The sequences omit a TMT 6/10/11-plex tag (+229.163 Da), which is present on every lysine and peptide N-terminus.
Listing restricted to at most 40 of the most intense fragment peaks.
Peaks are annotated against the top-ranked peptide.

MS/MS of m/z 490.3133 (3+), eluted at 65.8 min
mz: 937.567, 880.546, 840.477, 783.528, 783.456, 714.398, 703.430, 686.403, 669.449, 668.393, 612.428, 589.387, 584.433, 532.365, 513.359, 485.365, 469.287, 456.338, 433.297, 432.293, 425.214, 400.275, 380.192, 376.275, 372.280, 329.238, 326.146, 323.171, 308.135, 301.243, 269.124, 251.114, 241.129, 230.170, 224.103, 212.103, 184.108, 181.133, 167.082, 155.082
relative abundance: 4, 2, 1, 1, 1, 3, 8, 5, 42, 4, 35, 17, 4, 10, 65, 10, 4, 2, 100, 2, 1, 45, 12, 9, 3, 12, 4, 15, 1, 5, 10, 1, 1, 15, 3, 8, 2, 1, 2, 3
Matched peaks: 376.275: y1, 433.297: y2, 532.365: y3, 589.387: y4, 703.430: y5, 329.238: b1, 400.275: b2, 513.359: b3, 612.428: b4, 669.449: b5, 880.546: b7, 937.567: b8, 686.403: y5-NH3, 783.456: y6-NH3, 840.477: y7-NH3, 301.243: a1, 372.280: a2, 485.365: a3, 584.433: a4, 155.082: int(GP), 184.108: int(PN-CO), 212.103: int(PN), 269.124: int(GPN), 326.146: int(GPNG), 425.214: int(PNGVG), 230.170: intact tag
Candidate: VAIVGPNGVGK
P(correct): 99%
Not ruled out: n/a
PTMs: only the fixed ones; Elemental formula: C61[13C]8H119N15[15N]2O17; Calculated mass: 1467.9179 Da; Error: +0.1 ppm; Bond coverage: 10 of 10; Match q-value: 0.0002

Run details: Sample origin: Drosophila melanogaster. Recorded for this sample: run type: fraction series; strain: w1118; material: thorax (skeletal muscle), male; mixed conditions: age 1 week and 8 weeks; fraction: 8. Digest: trypsin. MS2 spectra: HCD, acquired on Orbitrap Fusion.